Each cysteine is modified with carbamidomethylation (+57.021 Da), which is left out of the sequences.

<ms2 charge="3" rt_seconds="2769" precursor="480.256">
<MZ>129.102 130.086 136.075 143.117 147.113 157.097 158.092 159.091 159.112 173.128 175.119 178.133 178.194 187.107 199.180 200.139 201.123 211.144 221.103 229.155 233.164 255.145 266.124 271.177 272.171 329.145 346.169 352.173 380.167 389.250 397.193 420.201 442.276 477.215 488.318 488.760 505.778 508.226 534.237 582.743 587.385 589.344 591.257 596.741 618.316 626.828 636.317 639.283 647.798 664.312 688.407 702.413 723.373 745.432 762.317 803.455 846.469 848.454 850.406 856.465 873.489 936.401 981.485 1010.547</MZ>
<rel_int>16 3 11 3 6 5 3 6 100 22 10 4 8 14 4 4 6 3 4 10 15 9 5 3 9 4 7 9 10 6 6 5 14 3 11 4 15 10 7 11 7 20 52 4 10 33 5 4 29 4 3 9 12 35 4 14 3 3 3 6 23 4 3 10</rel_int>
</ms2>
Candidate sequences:
1. SVGGQHQGVFGLPR - 99%
Chemical formula: C63H99N21O18 | Share of listed intensity explained: 50% | Bonds covered: 9 of 13 | Protein's organism: Homo sapiens | Order taken from the database: S1-V2, G3-Q5, G11-L12
Fragment assignments: 129.10 is internal VG-CO | 157.10 is internal VG | 158.09 is y1-NH3 | 159.11 is a2 | 175.12 is y1 | 187.11 is b2 | 211.14 is internal LP | 255.15 is y2-NH3 | 266.12 is internal QH | 272.17 is y2 | 380.17 is internal GGQH | 442.28 is y4 | 505.78 is y9++ | 589.34 is y5 | 618.32 is y12-NH3++ | 626.83 is y12++ | 688.41 is y6 | 745.43 is y7 | 850.41 is b9 | 856.47 is y8-NH3 | 873.49 is y8 | 1010.55 is y9

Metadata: The origin of the sample is Homo sapiens. Sample details: material: retinal pigment epithelium, organelle-enriched fraction; clinical group: early AMD (Minnesota Grading System stage 2). Proteolysis: trypsin. Acquired on Orbitrap Fusion Lumos.